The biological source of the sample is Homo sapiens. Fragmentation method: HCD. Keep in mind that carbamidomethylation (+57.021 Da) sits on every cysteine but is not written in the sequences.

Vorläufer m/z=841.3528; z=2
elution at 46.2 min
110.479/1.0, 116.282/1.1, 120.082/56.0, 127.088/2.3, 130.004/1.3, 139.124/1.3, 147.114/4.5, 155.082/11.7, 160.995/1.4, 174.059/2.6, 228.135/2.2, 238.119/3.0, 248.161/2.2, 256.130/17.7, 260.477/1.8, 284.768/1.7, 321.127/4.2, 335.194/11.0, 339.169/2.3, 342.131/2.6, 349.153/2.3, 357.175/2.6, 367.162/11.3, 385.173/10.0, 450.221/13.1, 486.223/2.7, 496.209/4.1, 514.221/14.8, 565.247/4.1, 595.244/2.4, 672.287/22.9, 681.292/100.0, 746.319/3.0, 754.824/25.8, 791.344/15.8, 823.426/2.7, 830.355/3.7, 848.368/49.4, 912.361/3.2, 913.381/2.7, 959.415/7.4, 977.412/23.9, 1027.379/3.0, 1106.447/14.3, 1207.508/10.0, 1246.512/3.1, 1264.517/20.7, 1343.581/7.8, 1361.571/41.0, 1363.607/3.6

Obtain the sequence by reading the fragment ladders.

The precursor ion at m/z 841.3528 carries charge 2+, so its neutral mass is 1680.691 Da.

With water plus a proton (19.018) as the starting point, the y ladder from the C-terminus reads:
y1 147.114: +128.096 = K
y2 248.161: +101.047 = T
y3 335.194: +87.033 = S
y4 450.221: +115.027 = D
y5 565.247: +115.026 = D
y7 791.344: +226.097 = a gap, perhaps E + P
y8 848.368: +57.024 = G
y9 977.412: +129.044 = E
y10 1106.447: +129.035 = E
y11 1207.508: +101.061 = T
y12 1264.517: +57.009 = G
y13 1361.571: +97.054 = P
Last y ion to whole peptide (MH+): 320.13 = residues not identified by this step

b series, read from the N-terminus, starting from a proton (1.007):
b1 174.059: +173.052 = M with the terminal +42.01
b2 321.127: +147.068 = F

Together the steps give [+42.0106]-MFPGTEEG<gap 226.097>DDSTK, with each open stretch written as its mass.

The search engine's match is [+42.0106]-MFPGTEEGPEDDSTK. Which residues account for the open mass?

- PE: calculated 226.095, observed 226.097
Whole peptide: calculated 1680.682 Da, measured 1680.691.

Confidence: very strong
Interpreted peaks: 147.114 = y1, 248.161 = y2, 335.194 = y3, 450.221 = y4, 565.247 = y5, 791.344 = y7, 848.368 = y8, 977.412 = y9, 1106.447 = y10, 1207.508 = y11, 1264.517 = y12, 1361.571 = y13, 681.292 = y13²⁺, 754.824 = y14²⁺, 174.059 = b1, 321.127 = b2, 830.355 = y8-H2O, 595.244 = y11-H2O²⁺, 1246.512 = y12-H2O, 1343.581 = y13-H2O, 672.287 = y13-H2O²⁺, 746.319 = y14-NH3²⁺, 127.088 = internal-PG-CO, 155.082 = internal-PG, 238.119 = internal-PGT-H2O, 256.130 = internal-PGT, 342.131 = internal-PED, 385.173 = internal-PGTE, 120.082 = imm F